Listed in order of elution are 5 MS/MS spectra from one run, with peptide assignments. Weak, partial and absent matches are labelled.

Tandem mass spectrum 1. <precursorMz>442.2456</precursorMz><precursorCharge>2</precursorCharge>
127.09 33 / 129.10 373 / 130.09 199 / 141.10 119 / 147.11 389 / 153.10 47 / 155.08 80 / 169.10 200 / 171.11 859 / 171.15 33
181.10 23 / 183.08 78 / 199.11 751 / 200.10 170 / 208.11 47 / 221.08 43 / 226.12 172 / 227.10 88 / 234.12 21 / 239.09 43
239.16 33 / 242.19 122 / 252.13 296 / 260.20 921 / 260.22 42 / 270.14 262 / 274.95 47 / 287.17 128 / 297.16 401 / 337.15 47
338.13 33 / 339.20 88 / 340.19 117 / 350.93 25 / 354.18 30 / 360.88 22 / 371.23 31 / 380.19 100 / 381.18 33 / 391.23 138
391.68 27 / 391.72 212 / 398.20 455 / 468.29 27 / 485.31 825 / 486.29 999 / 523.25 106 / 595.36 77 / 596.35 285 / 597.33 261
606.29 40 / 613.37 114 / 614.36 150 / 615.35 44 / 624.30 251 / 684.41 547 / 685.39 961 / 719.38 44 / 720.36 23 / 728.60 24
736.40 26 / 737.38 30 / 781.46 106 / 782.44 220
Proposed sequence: TPAQPQ(+0.98)LK
Conf.: 90%
Elemental formula: C39H66N10O13; Mass error: -5.0 ppm; Bond coverage: 6 of 7; Protein: Angiopoietin-related protein 7 (ANGPTL7, O43827); Protein positions: 34-41; Order not fixed by the main ion series: P5-Q6
Peaks accounted for:
127.09 33 = unassigned / 129.10 373 = y1-H2O / 130.09 199 = y1-NH3 / 141.10 119 = internal-PA-CO / 147.11 389 = y1 / 153.10 47 = unassigned / 155.08 80 = unassigned / 169.10 200 = internal-PA / 171.11 859 = a2 / 171.15 33 = unassigned
181.10 23 = b2-H2O / 183.08 78 = unassigned / 199.11 751 = b2 / 200.10 170 = internal-AQ / 208.11 47 = unassigned / 221.08 43 = unassigned / 226.12 172 = internal-QP / 227.10 88 = internal-PQ(+0.98) / 234.12 21 = unassigned / 239.09 43 = unassigned
239.16 33 = unassigned / 242.19 122 = y2-H2O / 252.13 296 = b3-H2O / 260.20 921 = y2 / 260.22 42 = unassigned / 270.14 262 = b3 / 274.95 47 = unassigned / 287.17 128 = unassigned / 297.16 401 = internal-PAQ / 337.15 47 = unassigned
338.13 33 = unassigned / 339.20 88 = unassigned / 340.19 117 = internal-PQ(+0.98)L / 350.93 25 = unassigned / 354.18 30 = unassigned / 360.88 22 = unassigned / 371.23 31 = y3-H2O / 380.19 100 = b4-H2O / 381.18 33 = b4-NH3 / 391.23 138 = unassigned
391.68 27 = unassigned / 391.72 212 = y7²⁺ / 398.20 455 = b4 / 468.29 27 = unassigned / 485.31 825 = unassigned / 486.29 999 = y4 / 523.25 106 = internal-PAQPQ(+0.98) / 595.36 77 = unassigned / 596.35 285 = unassigned / 597.33 261 = y5-NH3
606.29 40 = b6-H2O / 613.37 114 = unassigned / 614.36 150 = y5 / 615.35 44 = unassigned / 624.30 251 = b6 / 684.41 547 = unassigned / 685.39 961 = y6 / 719.38 44 = b7-H2O / 720.36 23 = b7-NH3 / 728.60 24 = unassigned
736.40 26 = unassigned / 737.38 30 = b7 / 781.46 106 = unassigned / 782.44 220 = y7

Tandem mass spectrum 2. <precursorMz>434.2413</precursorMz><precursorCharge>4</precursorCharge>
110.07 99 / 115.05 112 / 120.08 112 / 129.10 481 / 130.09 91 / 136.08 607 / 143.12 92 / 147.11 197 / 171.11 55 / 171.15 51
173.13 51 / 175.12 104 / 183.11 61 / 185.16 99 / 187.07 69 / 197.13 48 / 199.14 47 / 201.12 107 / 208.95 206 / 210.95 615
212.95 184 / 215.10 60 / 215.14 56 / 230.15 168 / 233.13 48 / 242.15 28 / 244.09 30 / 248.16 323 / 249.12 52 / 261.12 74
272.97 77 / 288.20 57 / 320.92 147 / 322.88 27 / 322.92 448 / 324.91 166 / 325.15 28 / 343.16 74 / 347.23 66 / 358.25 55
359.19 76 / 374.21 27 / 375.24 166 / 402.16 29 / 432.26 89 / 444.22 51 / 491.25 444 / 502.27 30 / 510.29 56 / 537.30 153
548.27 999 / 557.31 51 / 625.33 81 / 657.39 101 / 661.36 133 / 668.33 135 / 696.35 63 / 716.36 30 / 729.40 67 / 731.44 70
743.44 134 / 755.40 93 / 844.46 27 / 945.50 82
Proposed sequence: KTKPYIQVDIGGGQ(+0.98)TK
Conf.: 99%
Elemental formula: C77H128N20O25; Mass error: +0.1 ppm; Bond coverage: 8 of 15; Protein: Endoplasmic reticulum chaperone BiP (HSPA5, P11021); Protein positions: 123-138; Order not fixed by the main ion series: K1-T2, P4-I6, Q7-D9, G12-Q14
Peaks accounted for:
110.07 99 = unassigned / 115.05 112 = unassigned / 120.08 112 = unassigned / 129.10 481 = y1-H2O / 130.09 91 = y1-NH3 / 136.08 607 = Y immonium / 143.12 92 = unassigned / 147.11 197 = y1 / 171.11 55 = b3-NH3²⁺ / 171.15 51 = unassigned
173.13 51 = unassigned / 175.12 104 = unassigned / 183.11 61 = unassigned / 185.16 99 = unassigned / 187.07 69 = unassigned / 197.13 48 = unassigned / 199.14 47 = unassigned / 201.12 107 = unassigned / 208.95 206 = unassigned / 210.95 615 = unassigned
212.95 184 = unassigned / 215.10 60 = unassigned / 215.14 56 = unassigned / 230.15 168 = b2 / 233.13 48 = unassigned / 242.15 28 = unassigned / 244.09 30 = internal-GGQ(+0.98) / 248.16 323 = y2 / 249.12 52 = unassigned / 261.12 74 = unassigned
272.97 77 = unassigned / 288.20 57 = unassigned / 320.92 147 = unassigned / 322.88 27 = unassigned / 322.92 448 = unassigned / 324.91 166 = unassigned / 325.15 28 = unassigned / 343.16 74 = internal-QVD / 347.23 66 = unassigned / 358.25 55 = b3
359.19 76 = y3-H2O / 374.21 27 = internal-PYI / 375.24 166 = unassigned / 402.16 29 = unassigned / 432.26 89 = unassigned / 444.22 51 = unassigned / 491.25 444 = y5 / 502.27 30 = y14³⁺ / 510.29 56 = unassigned / 537.30 153 = b9²⁺
548.27 999 = y6 / 557.31 51 = unassigned / 625.33 81 = unassigned / 657.39 101 = unassigned / 661.36 133 = y7 / 668.33 135 = unassigned / 696.35 63 = unassigned / 716.36 30 = unassigned / 729.40 67 = unassigned / 731.44 70 = b6
743.44 134 = unassigned / 755.40 93 = unassigned / 844.46 27 = unassigned / 945.50 82 = unassigned

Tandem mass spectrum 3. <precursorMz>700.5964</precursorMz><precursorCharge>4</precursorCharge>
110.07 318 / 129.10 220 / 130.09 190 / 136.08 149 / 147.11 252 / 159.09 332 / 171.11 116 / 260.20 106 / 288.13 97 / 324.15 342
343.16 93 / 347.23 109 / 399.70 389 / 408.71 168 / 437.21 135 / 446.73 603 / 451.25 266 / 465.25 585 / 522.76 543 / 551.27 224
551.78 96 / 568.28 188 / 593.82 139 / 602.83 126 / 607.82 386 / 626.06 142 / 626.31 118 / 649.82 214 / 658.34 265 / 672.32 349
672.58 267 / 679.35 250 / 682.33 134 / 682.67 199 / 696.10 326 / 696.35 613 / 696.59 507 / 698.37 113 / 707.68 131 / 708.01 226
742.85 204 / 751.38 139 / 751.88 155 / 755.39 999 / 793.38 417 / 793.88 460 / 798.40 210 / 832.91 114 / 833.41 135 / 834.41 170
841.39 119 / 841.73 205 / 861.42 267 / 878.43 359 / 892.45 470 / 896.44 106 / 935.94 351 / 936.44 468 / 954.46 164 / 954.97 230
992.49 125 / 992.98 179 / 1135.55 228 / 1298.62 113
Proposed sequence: LGEHNKHLDGITWYGWHGSTYSLK
Conf.: 99%
Elemental formula: C129H183N35O36; Mass error: -0.0 ppm; Bond coverage: 17 of 23; Protein: Angiopoietin-related protein 7 (ANGPTL7, O43827); Protein positions: 310-333; Order not fixed by the main ion series: L1-G2, E3-H4, N5-K6, G10-I11, S19-Y21
Peaks accounted for:
110.07 318 = H immonium / 129.10 220 = y1-H2O / 130.09 190 = y1-NH3 / 136.08 149 = Y immonium / 147.11 252 = y1 / 159.09 332 = W immonium / 171.11 116 = b2 / 260.20 106 = y2 / 288.13 97 = internal-TW / 324.15 342 = internal-WH
343.16 93 = unassigned / 347.23 109 = y3 / 399.70 389 = b7-H2O²⁺ / 408.71 168 = b7²⁺ / 437.21 135 = b4 / 446.73 603 = y8²⁺ / 451.25 266 = unassigned / 465.25 585 = b8²⁺ / 522.76 543 = b9²⁺ / 551.27 224 = unassigned
551.78 96 = unassigned / 568.28 188 = y10²⁺ / 593.82 139 = unassigned / 602.83 126 = unassigned / 607.82 386 = b11²⁺ / 626.06 142 = unassigned / 626.31 118 = unassigned / 649.82 214 = y11²⁺ / 658.34 265 = b12²⁺ / 672.32 349 = unassigned
672.58 267 = unassigned / 679.35 250 = b6 / 682.33 134 = b17³⁺ / 682.67 199 = unassigned / 696.10 326 = parent-H2O⁴⁺ / 696.35 613 = parent-NH3⁴⁺ / 696.59 507 = parent-NH3⁴⁺ iso1 / 698.37 113 = y6 / 707.68 131 = y18³⁺ / 708.01 226 = y18³⁺ iso1
742.85 204 = y12²⁺ / 751.38 139 = b13²⁺ / 751.88 155 = b13²⁺ iso1 / 755.39 999 = y7 / 793.38 417 = y13²⁺ / 793.88 460 = y13²⁺ iso1 / 798.40 210 = b7-H2O / 832.91 114 = b14²⁺ / 833.41 135 = b14²⁺ iso1 / 834.41 170 = unassigned
841.39 119 = unassigned / 841.73 205 = unassigned / 861.42 267 = b15²⁺ / 878.43 359 = y15²⁺ / 892.45 470 = y8 / 896.44 106 = unassigned / 935.94 351 = y16²⁺ / 936.44 468 = y16²⁺ iso1 / 954.46 164 = b16²⁺ / 954.97 230 = b16²⁺ iso1
992.49 125 = y17²⁺ / 992.98 179 = y17²⁺ iso1 / 1135.55 228 = y10 / 1298.62 113 = y11

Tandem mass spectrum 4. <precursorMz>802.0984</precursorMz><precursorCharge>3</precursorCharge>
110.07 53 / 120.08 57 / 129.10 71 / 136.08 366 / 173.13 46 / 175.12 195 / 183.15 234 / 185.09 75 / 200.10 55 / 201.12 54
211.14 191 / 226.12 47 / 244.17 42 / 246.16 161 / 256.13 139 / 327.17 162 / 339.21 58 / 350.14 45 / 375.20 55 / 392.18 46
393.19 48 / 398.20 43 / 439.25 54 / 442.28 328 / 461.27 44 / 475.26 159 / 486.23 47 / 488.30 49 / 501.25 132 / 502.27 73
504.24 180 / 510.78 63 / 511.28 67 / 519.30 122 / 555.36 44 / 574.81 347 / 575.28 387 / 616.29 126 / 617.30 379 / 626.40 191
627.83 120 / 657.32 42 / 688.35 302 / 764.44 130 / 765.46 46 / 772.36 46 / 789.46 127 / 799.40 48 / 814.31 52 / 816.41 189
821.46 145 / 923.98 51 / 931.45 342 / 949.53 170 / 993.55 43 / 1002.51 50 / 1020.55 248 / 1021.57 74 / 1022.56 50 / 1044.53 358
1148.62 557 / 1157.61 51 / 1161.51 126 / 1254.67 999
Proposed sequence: (+42.01)-VGRPSNIGQAQPIIDQLAEEAR
Conf.: 90%
Elemental formula: C102H170N32O35; Mass error: +9.4 ppm; Bond coverage: 12 of 21; Protein: Poly(U)-binding-splicing factor PUF60 (PUF60, Q9UHX1); Protein positions: 202-223; Order not fixed by the main ion series: V1-N6, I7-A10, Q16-L17
Peaks accounted for:
110.07 53 = unassigned / 120.08 57 = unassigned / 129.10 71 = unassigned / 136.08 366 = unassigned / 173.13 46 = unassigned / 175.12 195 = y1 / 183.15 234 = unassigned / 185.09 75 = unassigned / 200.10 55 = unassigned / 201.12 54 = unassigned
211.14 191 = unassigned / 226.12 47 = unassigned / 244.17 42 = unassigned / 246.16 161 = y2 / 256.13 139 = unassigned / 327.17 162 = b6²⁺ / 339.21 58 = unassigned / 350.14 45 = unassigned / 375.20 55 = y3 / 392.18 46 = unassigned
393.19 48 = unassigned / 398.20 43 = unassigned / 439.25 54 = internal-PIID / 442.28 328 = unassigned / 461.27 44 = unassigned / 475.26 159 = unassigned / 486.23 47 = y4-H2O / 488.30 49 = unassigned / 501.25 132 = unassigned / 502.27 73 = unassigned
504.24 180 = y4 / 510.78 63 = unassigned / 511.28 67 = unassigned / 519.30 122 = unassigned / 555.36 44 = unassigned / 574.81 347 = unassigned / 575.28 387 = y5 / 616.29 126 = unassigned / 617.30 379 = unassigned / 626.40 191 = unassigned
627.83 120 = y11²⁺ / 657.32 42 = unassigned / 688.35 302 = unassigned / 764.44 130 = unassigned / 765.46 46 = unassigned / 772.36 46 = unassigned / 789.46 127 = unassigned / 799.40 48 = y7-NH3 / 814.31 52 = unassigned / 816.41 189 = y7
821.46 145 = unassigned / 923.98 51 = unassigned / 931.45 342 = y8 / 949.53 170 = unassigned / 993.55 43 = unassigned / 1002.51 50 = unassigned / 1020.55 248 = unassigned / 1021.57 74 = unassigned / 1022.56 50 = b10 / 1044.53 358 = y9
1148.62 557 = unassigned / 1157.61 51 = y10 / 1161.51 126 = unassigned / 1254.67 999 = y11

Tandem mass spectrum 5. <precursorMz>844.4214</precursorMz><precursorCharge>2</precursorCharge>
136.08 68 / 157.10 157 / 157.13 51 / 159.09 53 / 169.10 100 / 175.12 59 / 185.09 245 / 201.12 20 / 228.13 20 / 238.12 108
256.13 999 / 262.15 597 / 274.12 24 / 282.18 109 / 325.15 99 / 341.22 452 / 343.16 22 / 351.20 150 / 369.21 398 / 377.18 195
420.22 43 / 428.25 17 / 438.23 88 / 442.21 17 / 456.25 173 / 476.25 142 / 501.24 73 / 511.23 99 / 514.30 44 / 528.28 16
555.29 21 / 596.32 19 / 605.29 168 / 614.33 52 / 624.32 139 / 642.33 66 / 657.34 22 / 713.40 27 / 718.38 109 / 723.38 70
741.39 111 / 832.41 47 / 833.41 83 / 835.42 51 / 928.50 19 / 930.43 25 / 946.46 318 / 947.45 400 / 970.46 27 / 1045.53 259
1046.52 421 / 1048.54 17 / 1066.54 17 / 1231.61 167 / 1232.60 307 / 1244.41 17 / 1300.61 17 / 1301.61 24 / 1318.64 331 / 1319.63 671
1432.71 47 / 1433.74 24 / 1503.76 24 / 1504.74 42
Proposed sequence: SPAISWVNN(+0.98)LEVDSR
Conf.: 55%
Alternatives: SPAISWVN(+0.98)NLEVDSR, 40%
Localization is not certain.
Protein: UDP-glucose:glycoprotein glucosyltransferase 1 (UGGT1, Q9NYU2); Protein positions: 455-469
Peaks accounted for under the best match:
136.08 68 = unassigned / 157.10 157 = a2 / 157.13 51 = unassigned / 159.09 53 = W immonium / 169.10 100 = internal-PA / 175.12 59 = y1 / 185.09 245 = b2 / 201.12 20 = internal-IS / 228.13 20 = a3 / 238.12 108 = b3-H2O
256.13 999 = b3 / 262.15 597 = y2 / 274.12 24 = internal-SW / 282.18 109 = internal-PAI / 325.15 99 = unassigned / 341.22 452 = a4 / 343.16 22 = internal-NN(+0.98)L / 351.20 150 = b4-H2O / 369.21 398 = b4 / 377.18 195 = y3
420.22 43 = unassigned / 428.25 17 = a5 / 438.23 88 = b5-H2O / 442.21 17 = unassigned / 456.25 173 = b5 / 476.25 142 = y4 / 501.24 73 = unassigned / 511.23 99 = unassigned / 514.30 44 = unassigned / 528.28 16 = unassigned
555.29 21 = internal-PAISW / 596.32 19 = unassigned / 605.29 168 = y5 / 614.33 52 = a6 / 624.32 139 = b6-H2O / 642.33 66 = b6 / 657.34 22 = unassigned / 713.40 27 = a7 / 718.38 109 = y6 / 723.38 70 = b7-H2O
741.39 111 = b7 / 832.41 47 = unassigned / 833.41 83 = y7 / 835.42 51 = parent-H2O²⁺ / 928.50 19 = unassigned / 930.43 25 = y8-NH3 / 946.46 318 = unassigned / 947.45 400 = y8 / 970.46 27 = b9 / 1045.53 259 = unassigned
1046.52 421 = y9 / 1048.54 17 = unassigned / 1066.54 17 = b10-NH3 / 1231.61 167 = unassigned / 1232.60 307 = y10 / 1244.41 17 = unassigned / 1300.61 17 = unassigned / 1301.61 24 = y11-H2O / 1318.64 331 = unassigned / 1319.63 671 = y11
1432.71 47 = y12 / 1433.74 24 = unassigned / 1503.76 24 = y13 / 1504.74 42 = unassigned

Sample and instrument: Sample origin: Homo sapiens. The protease used was trypsin. The fragmentation method was HCD.